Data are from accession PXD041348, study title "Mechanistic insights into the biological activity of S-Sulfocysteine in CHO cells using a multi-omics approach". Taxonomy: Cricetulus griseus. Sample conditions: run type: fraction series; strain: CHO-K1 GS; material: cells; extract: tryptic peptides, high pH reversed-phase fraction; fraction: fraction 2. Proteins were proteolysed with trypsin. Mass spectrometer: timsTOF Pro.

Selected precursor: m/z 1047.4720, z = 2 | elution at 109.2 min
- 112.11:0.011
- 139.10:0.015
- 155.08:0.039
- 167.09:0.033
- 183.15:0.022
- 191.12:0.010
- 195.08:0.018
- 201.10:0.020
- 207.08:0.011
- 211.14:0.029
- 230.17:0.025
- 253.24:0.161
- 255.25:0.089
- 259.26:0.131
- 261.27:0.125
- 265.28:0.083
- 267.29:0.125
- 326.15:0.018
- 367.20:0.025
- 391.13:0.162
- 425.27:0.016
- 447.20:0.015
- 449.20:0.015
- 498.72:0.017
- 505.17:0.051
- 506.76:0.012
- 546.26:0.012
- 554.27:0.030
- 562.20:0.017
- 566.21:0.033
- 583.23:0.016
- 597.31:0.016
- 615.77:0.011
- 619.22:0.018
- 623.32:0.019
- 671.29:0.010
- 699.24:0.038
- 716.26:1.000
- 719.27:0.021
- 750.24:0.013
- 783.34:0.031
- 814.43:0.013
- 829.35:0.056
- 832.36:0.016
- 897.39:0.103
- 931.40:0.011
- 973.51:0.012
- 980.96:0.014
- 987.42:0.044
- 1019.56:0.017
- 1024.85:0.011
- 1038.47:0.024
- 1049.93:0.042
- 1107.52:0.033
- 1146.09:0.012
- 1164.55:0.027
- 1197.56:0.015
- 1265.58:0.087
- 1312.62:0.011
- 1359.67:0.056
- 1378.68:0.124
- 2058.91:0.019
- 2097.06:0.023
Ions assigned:
- 155.08: int PG
- 326.15: int PGGN
- 391.13: y3
- 505.17: y4
- 562.20: y5
- 583.23: int PGGNPC[+57.0215]
- 619.22: y6
- 623.32: b3
- 699.24: y7-NH3
- 716.26: y7
- 783.34: b4
- 829.35: y8
- 897.39: b5
- 987.42: y10
- 1038.47: p-H2O^2
- 1107.52: b7
- 1164.55: b8
- 1197.56: y12
- 1265.58: b9
- 1378.68: b10
Proposed peptide: [+304.2071]-SC[+57.0215]AC[+57.0215]NPLGTIPGGNPC[+57.0215]D
Confidence: high, 99%
Modified residues: a TMTpro tag on the N-terminus, carbamidomethylation on C2, carbamidomethylation on C4 and carbamidomethylation on C16; Theoretical neutral mass: 2092.9301 Da; Error: -0.3 ppm; Intensity explained: 58%; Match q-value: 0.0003; Neutral mass: 2092.929 Da